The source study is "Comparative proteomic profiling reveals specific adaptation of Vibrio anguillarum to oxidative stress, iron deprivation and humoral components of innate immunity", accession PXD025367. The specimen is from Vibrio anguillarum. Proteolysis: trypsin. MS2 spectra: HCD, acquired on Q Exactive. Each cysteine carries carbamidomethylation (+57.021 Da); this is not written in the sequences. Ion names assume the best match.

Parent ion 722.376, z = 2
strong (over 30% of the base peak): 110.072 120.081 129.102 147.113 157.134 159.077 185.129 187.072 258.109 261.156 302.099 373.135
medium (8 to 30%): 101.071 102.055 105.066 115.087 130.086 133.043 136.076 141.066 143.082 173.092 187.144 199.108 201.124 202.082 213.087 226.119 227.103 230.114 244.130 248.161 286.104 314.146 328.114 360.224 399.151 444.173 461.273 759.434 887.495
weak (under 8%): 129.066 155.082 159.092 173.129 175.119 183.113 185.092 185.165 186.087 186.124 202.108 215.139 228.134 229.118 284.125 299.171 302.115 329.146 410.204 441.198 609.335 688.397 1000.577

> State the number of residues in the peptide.
It has 15 residues.

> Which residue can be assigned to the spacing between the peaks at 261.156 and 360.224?
The gap amounts to 99.068; the matching residue is valine (V) at residue mass 99.068.

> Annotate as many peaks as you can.
101.071 [internal GA-CO], 115.087 [internal AA-CO], 129.066 [internal GA], 129.102 [y1-H2O], 130.086 [y1-NH3], 143.082 [internal AA], 147.113 [y1], 157.134 [internal AL-CO], 159.077 [a2], 173.129 [internal TV-CO], 183.113 [internal TV-H2O], 185.129 [internal AL], 186.087 [internal AN], 187.072 [b2], 187.144 [internal IT-CO], 201.124 [internal TV], 215.139 [internal IT], 228.134 [internal NI], 244.130 [y2-NH3], 258.109 [internal ADA], 261.156 [y2], 299.171 [internal ANI], 302.099 [b3], 314.146 [internal GAAN], 329.146 [internal ADAA], 360.224 [y3], 373.135 [b4], 444.173 [b5], 461.273 [y4], 688.397 [y6], 759.434 [y7], 887.495 [y9], 1000.577 [y10]

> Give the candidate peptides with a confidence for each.
1. DADAALGAANITVNK (0.99)

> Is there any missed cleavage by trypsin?
Missed sites: 0.

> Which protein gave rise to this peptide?
Serine hydroxymethyltransferase (glyA, A0ABD4QW97), residues 331 to 345.

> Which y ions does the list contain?
y1, y2, y3, y4, y6, y7, y9 and y10.